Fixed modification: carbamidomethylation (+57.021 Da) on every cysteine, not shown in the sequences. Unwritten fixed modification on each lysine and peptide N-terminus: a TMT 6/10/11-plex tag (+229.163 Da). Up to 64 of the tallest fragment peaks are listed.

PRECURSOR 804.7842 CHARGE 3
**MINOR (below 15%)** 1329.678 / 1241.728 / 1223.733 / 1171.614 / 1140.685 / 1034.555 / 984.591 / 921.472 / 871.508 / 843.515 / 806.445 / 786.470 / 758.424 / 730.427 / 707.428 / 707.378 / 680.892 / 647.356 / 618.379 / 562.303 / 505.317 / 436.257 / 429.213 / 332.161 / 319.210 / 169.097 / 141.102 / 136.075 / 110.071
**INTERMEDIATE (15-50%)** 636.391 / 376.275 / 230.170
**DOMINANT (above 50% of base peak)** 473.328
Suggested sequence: ASSSPVILVGTHLDVSDEK
Probability correct: 0.99
Mods: only the fixed ones
Molecular formula: C100[13C]8H180N24[15N]2O35
Precursor error: -0.2 ppm
Explained intensity: 38%
Backbone bonds with an ion: 13 of 18
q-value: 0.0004
From protein: Leucine-rich repeat serine/threonine-protein kinase 2 (Lrrk2, Q5S006)
Organism: Mus musculus
Observed mass: 2411.331 Da
Stretches of unproven order: A1-S4, P5-V6, S16-D17
Ion assignments:
230.170,tag ion
376.275,y1
758.424,b6
871.508,b7
1034.555,y7
707.378,y4
984.591,b8
921.472,y6
110.071,immonium H
505.317,y2
562.303,b4
806.445,y5
1241.728,b11
1329.678,y10
1171.614,y8
730.427,a6
680.892,b12-H2O 2+
1140.685,b10
843.515,a7

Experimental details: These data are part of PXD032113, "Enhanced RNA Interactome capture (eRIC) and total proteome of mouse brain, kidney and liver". Species: Mus musculus. Ex vivo enhanced RNA interactome capture (eRIC) was used to define the RNA-bound proteomes of mouse brain, kidney and liver, comparing UV-crosslinked organ cryosections with non-crosslinked controls and with the total proteome input. Organ cryosections UV-crosslinked (254 nm) or not, lysed, poly(A) RNPs captured on LNA2.T beads and RNase-eluted; SP3 digestion, TMT10plex labelling, high-pH fractionation; nano-LC C18 on Orbitrap Fusion Lumos, positive DDA. Sample conditions: strain: C57BL/6J; genotype: wild type. Peptides were generated by digestion with trypsin. Tandem mass spectra were obtained on Orbitrap Fusion Lumos.